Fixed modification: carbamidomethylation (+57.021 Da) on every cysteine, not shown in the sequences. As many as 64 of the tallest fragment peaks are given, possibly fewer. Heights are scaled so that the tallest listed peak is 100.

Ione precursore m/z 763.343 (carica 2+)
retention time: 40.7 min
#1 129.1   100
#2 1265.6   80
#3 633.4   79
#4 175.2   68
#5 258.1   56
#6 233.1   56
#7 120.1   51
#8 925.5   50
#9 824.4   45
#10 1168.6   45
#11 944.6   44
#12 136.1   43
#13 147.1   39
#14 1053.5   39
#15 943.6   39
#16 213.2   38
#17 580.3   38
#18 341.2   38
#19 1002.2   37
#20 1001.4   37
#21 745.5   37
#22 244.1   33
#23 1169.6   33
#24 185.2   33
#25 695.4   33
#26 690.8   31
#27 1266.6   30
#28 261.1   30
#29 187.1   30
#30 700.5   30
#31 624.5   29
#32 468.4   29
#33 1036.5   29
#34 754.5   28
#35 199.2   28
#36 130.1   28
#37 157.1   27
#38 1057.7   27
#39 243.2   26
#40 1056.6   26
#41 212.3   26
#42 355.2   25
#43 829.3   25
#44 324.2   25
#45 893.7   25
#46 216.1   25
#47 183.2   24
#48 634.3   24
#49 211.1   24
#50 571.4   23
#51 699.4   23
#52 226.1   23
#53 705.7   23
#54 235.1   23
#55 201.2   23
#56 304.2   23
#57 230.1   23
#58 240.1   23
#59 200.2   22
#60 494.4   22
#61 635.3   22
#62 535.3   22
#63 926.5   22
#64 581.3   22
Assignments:
* 175.2 = y1
* 233.1 = a2
* 243.2 = b2-H2O
* 261.1 = b2
* 304.2 = y2
* 580.3 = y4
* 624.5 = y10-H2O++
* 633.4 = y10++
* 695.4 = y5
* 754.5 = prec-H2O++
* 824.4 = y6
* 925.5 = y7
* 926.5 = y7 M+1
* 1036.5 = y8-NH3
* 1053.5 = y8
* 1168.6 = y9
* 1169.6 = y9 M+1
* 1265.6 = y10
* 1266.6 = y10 M+1
Best hit: FIPDQTEDFEER, 99%
Calculated monoisotopic mass: 1524.6733 Da
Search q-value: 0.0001

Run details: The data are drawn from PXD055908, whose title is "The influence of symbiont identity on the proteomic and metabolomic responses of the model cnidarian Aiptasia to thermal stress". The sample was prepared from Exaiptasia diaphana. Experimental condition: material: host tissue fraction (symbionts removed). Protein digestion was performed with trypsin. The spectra come from Orbitrap Fusion Lumos, and fragmentation was by HCD. Fragment m/z values are accurate only to about 0.5.